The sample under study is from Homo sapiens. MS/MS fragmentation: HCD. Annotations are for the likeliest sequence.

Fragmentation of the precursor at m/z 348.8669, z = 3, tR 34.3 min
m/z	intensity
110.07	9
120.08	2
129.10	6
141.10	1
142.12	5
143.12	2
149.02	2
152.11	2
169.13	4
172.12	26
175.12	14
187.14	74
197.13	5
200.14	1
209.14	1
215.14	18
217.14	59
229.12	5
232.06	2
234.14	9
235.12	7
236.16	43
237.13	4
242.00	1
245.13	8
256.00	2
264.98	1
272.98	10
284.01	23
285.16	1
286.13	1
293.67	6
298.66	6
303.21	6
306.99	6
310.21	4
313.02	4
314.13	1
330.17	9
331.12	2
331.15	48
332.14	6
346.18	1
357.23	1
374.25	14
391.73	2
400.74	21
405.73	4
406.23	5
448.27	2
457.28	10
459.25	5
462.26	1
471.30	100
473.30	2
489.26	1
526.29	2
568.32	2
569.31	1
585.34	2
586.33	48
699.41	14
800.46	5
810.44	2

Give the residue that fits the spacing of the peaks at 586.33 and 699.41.
For a gap of 113.08, the match is leucine or isoleucine (L/I), with residue mass 113.08.

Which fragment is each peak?
471.30 [y4], 187.14 [internal-LT-CO], 217.14 [a2], 586.33 [y5], 236.16 [y4^2], 400.74 [y7^2], 215.14 [internal-LT], 374.25 [y3], 699.41 [y6], 175.12 [y1], 457.28 [y8^2], 330.17 [internal-TIN[+0.9840]], 245.13 [b2], 293.67 [y5^2], 303.21 [y2], 800.46 [y7], 229.12 [internal-IN[+0.9840]], 197.13 [internal-LT-H2O], 448.27 [y8-H2O^2], 391.73 [y7-H2O^2], 285.16 [y5-NH3^2], 569.31 [y5-NH3], 200.14 [internal-AK], 357.23 [y3-NH3], 346.18 [b3]

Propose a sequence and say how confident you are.
MLTIN[+0.9840]PAKR
Est. probability: 0.99

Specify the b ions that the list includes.
b2 and b3.

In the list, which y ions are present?
y1, y2, y3, y4, y5, y6, y7 and y8.